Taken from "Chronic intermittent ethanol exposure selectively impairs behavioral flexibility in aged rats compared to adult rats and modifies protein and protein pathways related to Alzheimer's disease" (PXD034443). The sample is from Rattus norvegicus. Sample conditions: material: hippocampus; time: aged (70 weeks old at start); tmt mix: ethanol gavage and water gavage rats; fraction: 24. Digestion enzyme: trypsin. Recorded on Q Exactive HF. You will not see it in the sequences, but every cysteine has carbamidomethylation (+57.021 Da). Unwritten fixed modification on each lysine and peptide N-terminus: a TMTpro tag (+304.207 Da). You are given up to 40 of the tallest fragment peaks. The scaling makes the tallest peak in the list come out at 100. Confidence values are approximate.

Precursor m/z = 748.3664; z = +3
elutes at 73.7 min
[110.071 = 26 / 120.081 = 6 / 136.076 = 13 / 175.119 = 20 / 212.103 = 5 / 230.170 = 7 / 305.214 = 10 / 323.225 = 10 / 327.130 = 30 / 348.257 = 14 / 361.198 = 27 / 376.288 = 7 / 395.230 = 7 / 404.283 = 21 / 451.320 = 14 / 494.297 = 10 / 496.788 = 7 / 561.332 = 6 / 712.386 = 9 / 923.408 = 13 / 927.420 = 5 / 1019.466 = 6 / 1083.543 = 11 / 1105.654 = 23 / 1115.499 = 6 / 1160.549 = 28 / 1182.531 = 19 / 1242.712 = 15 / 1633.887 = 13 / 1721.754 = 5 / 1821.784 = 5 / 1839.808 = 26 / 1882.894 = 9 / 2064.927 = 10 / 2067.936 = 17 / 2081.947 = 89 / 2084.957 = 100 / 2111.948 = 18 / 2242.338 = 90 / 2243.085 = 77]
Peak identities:
175.119 → y1
361.198 → y2
1160.549 → y9
1839.808 → y15
404.283 → b1
1083.543 → b7
1882.894 → b14
1821.784 → y15-H2O
376.288 → a1
2243.085 → parent
110.071 → imm H
120.081 → imm F
305.214 → intact tag
Best candidate: VPMNTVDFGHVTEEWR + a sodium ion in place of a proton (+21.982 Da) (site open) (uncertain)